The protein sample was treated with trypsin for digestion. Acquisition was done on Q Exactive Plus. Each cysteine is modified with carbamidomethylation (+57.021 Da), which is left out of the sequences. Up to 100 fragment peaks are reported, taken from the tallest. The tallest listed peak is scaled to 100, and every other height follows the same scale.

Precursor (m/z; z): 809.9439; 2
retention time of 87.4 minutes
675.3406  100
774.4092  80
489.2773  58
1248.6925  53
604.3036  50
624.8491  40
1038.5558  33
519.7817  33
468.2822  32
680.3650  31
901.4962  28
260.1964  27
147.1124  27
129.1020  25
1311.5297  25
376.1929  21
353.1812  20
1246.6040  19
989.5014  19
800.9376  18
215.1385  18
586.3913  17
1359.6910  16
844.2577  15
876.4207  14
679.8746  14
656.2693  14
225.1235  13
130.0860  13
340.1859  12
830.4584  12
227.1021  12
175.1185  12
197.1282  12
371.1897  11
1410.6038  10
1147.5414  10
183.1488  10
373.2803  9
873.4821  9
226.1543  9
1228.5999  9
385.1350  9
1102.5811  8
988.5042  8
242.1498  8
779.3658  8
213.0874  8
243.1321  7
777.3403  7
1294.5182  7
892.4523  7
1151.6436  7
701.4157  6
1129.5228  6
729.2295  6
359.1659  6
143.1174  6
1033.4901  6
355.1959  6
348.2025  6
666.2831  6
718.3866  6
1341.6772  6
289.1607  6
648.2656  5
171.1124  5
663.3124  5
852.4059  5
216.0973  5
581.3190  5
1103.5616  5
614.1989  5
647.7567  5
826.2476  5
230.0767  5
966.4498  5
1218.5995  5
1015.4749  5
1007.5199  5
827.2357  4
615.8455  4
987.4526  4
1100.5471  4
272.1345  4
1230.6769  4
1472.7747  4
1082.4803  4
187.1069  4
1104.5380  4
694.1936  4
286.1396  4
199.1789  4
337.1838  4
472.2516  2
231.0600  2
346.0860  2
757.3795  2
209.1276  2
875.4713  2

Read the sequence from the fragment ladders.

From precursor m/z 809.9439 and charge 2+, the neutral mass comes to 1617.873 Da.

y ladder, read from the C-terminal end, beginning with water plus a proton (19.018):
y1 147.1124: +128.0946 = K
y2 260.1964: +113.0840 = L/I
y3 373.2803: +113.0839 = L/I
y 586.3913: +213.1110 = possibly G + R, or N + V
y 701.4157: +115.0244 = D
y 830.4584: +129.0427 = E
y 901.4962: +71.0378 = A
y 1038.5558: +137.0596 = H
y 1151.6436: +113.0878 = L/I
y 1248.6925: +97.0489 = P
Intact peptide (MH+) less the final y ion: 370.19 = a stretch of undetermined residues

b series, read from the N-terminus, beginning at a proton (1.007):
b2 243.1321: +242.1248 = possibly E + L/I, or K + N
b3 371.1897: +128.0576 = Q
b 718.3866: +347.1969 = a stretch of undetermined residues
b 1033.4901: +315.1035 = possibly E + W
b 1147.5414: +114.0513 = possibly N, or G + G
b 1246.6040: +99.0626 = V
b 1359.6910: +113.0870 = L/I
b 1472.7747: +113.0837 = L/I
Gap between the last b ion and the whole peptide (MH+, less water): 128.10 = K

Partial sequence: <242.1248>QPLHAED<114.0513>VLLK. Read L as L or I.

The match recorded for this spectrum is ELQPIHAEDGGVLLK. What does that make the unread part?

242.1248 Da is EL, whose residues add up to 242.127.
114.0513 Da is GG, whose residues add up to 114.043.
Calculated mass 1617.873 Da; observed 1617.873 Da.

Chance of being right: 99%
Annotation:
mz,ion
129.1020,y1-H2O
130.0860,y1-NH3
147.1124,y1
215.1385,a2
225.1235,b2-H2O
230.0767,int DGG
242.1498,int LQ
243.1321,b2
260.1964,y2
348.2025,int PIH
353.1812,b3-H2O
371.1897,b3
373.2803,y3
519.7817,y10++
586.3913,y6
615.8455,y12-H2O++
624.8491,y12++
663.3124,int PIHAED
679.8746,y13-H2O++
680.3650,y13-NH3++
701.4157,y7
718.3866,b6
800.9376,precursor-H2O++
830.4584,y8
901.4962,y9
1015.4749,b9-H2O
1033.4901,b9
1038.5558,y10
1129.5228,b11-H2O
1147.5414,b11
1151.6436,y11
1228.5999,b12-H2O
1230.6769,y12-H2O
1246.6040,b12
1248.6925,y12
1341.6772,b13-H2O
1359.6910,b13
1472.7747,b14